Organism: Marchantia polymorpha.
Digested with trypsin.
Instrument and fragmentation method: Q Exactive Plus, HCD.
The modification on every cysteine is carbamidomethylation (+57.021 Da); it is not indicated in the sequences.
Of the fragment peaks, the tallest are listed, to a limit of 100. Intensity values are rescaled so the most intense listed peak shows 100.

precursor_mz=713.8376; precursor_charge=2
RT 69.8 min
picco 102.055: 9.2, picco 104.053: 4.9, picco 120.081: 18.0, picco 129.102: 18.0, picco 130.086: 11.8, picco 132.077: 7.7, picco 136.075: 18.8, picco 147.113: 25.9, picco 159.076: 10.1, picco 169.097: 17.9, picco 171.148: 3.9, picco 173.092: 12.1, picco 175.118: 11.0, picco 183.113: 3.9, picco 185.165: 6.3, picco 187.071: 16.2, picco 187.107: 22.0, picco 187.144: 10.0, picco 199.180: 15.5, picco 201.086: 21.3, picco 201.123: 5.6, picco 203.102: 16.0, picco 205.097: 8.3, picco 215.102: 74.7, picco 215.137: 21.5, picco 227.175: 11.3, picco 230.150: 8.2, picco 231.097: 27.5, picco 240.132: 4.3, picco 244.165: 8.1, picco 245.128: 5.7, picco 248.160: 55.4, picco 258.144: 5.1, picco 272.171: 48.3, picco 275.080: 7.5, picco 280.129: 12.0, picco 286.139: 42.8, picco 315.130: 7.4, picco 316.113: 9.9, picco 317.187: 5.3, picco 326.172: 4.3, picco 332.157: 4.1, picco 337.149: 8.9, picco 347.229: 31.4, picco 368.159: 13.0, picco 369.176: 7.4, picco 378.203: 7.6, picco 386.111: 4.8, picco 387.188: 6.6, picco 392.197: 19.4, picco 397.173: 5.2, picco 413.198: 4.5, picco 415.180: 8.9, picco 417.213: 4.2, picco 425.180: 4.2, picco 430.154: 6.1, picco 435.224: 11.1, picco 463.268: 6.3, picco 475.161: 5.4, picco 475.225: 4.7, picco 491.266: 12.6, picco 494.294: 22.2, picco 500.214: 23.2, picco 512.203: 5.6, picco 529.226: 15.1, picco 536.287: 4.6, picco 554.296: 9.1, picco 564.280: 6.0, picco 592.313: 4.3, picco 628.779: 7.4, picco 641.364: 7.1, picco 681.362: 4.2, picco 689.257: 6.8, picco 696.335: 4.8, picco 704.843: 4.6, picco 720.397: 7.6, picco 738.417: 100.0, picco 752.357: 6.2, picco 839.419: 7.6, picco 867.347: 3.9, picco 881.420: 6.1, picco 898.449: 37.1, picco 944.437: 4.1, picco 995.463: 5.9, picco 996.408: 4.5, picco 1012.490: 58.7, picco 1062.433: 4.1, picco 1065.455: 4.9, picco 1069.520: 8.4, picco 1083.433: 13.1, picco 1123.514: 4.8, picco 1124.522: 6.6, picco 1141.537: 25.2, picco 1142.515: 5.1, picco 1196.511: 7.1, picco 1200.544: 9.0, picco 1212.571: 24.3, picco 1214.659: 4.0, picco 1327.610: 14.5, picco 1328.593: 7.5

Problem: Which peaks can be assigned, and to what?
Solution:
y1+ 147.113
y2+ 248.160
y3+ 347.229
y4+ 494.294
y5+ 641.364
y6+ 738.417
y7+ 898.449
y8+ 1012.490
y9+ 1141.537
y10+ 1212.571
b2+ 215.102
b3+ 286.139
b4+ 415.180
b5+ 529.226
b6+ 689.257
y1-H2O+ 129.102
y1-NH3+ 130.086
y2-H2O+ 230.150
y7-NH3+ 881.420
y8-NH3+ 995.463
y9-H2O+ 1123.514
b4-H2O+ 397.173
b5-NH3+ 512.203
b9-H2O+ 1062.433
a2+ 187.107
a3+ 258.144
a4+ 387.188
internal DA-CO 159.076
internal AE-CO 173.092
internal VT-H2O 183.113
internal DA 187.071
internal AE 201.086
internal VT 201.123
internal PF 245.128
internal NC 275.080
internal AEN 315.130
internal DAE 316.113
internal PFF 392.197
internal DAEN 430.154
internal AENC 475.161
internal PFFV 491.266
internal PFFVT 592.313
immonium E 102.055
immonium F 120.081
y9-H2O+ isotope 1124.522

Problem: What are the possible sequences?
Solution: VDAENCPFFVTK
Assignment confidence: 99%

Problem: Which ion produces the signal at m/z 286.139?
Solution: m/z 286.139 = b3+; the first 3 residues (VDA), charge 1+.

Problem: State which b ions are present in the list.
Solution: b2, b3, b4, b5 and b6.

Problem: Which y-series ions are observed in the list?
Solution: y1, y2, y3, y4, y5, y6, y7, y8, y9 and y10.

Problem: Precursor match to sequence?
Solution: Using the theoretical m/z of 713.8372, one obtains an error of +0.6 ppm.